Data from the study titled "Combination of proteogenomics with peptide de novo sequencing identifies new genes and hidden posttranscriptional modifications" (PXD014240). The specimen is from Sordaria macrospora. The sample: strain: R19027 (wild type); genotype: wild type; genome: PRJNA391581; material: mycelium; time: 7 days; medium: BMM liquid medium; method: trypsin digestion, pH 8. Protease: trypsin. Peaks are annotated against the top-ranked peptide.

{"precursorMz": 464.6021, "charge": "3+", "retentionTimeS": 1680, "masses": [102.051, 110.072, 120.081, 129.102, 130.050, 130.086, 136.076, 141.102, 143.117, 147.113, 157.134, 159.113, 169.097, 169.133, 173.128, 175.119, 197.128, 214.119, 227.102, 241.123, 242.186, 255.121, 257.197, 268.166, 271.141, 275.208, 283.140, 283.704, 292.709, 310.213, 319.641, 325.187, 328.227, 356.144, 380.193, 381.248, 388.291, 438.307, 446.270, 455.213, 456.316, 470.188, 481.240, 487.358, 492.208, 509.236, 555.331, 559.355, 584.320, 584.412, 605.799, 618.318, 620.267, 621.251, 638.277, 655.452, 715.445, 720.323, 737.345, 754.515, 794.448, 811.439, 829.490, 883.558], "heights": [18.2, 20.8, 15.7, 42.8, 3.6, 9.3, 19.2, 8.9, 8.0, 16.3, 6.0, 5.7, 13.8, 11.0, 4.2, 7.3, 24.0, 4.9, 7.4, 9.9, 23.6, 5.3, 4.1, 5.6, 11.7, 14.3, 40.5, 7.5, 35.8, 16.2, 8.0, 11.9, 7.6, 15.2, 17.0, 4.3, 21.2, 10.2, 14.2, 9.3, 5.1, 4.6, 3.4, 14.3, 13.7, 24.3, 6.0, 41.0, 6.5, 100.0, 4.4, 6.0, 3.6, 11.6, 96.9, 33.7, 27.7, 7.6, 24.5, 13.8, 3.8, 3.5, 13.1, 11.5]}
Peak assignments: y5 = 584.412, b6 = 638.277, y1-H2O = 129.102, b3 = 283.140, y5 2+ = 292.709, y6 = 655.452, b7 = 737.345, b5 = 509.236, internal-PV = 197.128, internal-LK = 242.186, y3 = 388.291, b4 = 380.193, y1 = 147.113, internal-PVL = 310.213, internal-PEE = 356.144, y4 = 487.358, y2 = 275.208, b2 = 169.097, y7 = 754.515, b5-NH3 = 492.208, b6-NH3 = 621.251, y8 = 883.558, internal-PV-CO = 169.133, internal-PVLK = 438.307, y1-NH3 = 130.086, internal-PEEV = 455.213, a2 = 141.102, y6 2+ = 328.227, b7-NH3 = 720.323, internal-PE = 227.102, y10 2+ = 555.331, internal-VAP = 268.166, internal-NPEE = 470.188, internal-APVL = 381.248, y2-H2O = 257.197, b6-H2O = 620.267, a5 = 481.240
Likeliest peptide: PANPEEVAPVLKK
How sure: confident, 99%
Mods: none
Error: +1.8 ppm
Backbone bonds with an ion: 11 of 12
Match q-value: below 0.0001
Protein: hydroxyacylglutathione hydrolase (SMACR_02597, A0A8S9A722)
Protein positions: 58-70
Precursor neutral mass: 1390.784 Da
Specificity: one end was not made by the enzyme